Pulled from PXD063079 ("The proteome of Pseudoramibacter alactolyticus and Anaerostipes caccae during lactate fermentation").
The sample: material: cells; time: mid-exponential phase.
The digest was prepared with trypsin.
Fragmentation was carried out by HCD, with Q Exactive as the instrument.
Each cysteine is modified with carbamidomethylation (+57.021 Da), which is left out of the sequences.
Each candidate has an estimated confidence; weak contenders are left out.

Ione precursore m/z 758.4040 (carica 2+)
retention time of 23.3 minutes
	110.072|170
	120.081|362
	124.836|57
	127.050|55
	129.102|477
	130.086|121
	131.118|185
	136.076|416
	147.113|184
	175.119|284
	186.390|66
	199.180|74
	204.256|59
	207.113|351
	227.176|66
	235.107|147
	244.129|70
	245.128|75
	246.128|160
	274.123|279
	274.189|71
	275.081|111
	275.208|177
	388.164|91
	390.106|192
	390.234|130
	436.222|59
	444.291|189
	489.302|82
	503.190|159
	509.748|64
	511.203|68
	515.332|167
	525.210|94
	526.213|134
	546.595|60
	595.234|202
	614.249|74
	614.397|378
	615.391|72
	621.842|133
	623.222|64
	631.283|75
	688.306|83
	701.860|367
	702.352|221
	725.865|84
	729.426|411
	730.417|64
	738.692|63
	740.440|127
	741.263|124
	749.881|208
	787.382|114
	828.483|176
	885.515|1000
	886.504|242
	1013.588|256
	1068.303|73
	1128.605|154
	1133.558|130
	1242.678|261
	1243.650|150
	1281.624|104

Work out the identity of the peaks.
885.515 -> y9, 729.426 -> y7, 614.397 -> y6, 701.860 -> y13^2, 175.119 -> y1, 274.123 -> b2, 1242.678 -> y12, 749.881 -> precursor-NH3^2, 390.106 -> CND internal, 444.291 -> y4, 828.483 -> y8, 515.332 -> y5, 246.128 -> a2, 503.190 -> b4, 621.842 -> y12^2, 787.382 -> b7, 275.081 -> CN internal, 388.164 -> b3, 688.306 -> b6, 631.283 -> b5, 614.249 -> b5-NH3, 274.189 -> y2, 244.129 -> DK internal

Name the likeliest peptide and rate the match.
* ICNDKGVDVAGIVR, 99%

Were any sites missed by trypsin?
n = 1; after K5.

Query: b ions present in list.
b2, b3, b4, b5, b6 and b7.

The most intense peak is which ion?
That's y9 at m/z 885.515, in other words the last 9 residues (GVDVAGIVR), charge 1+.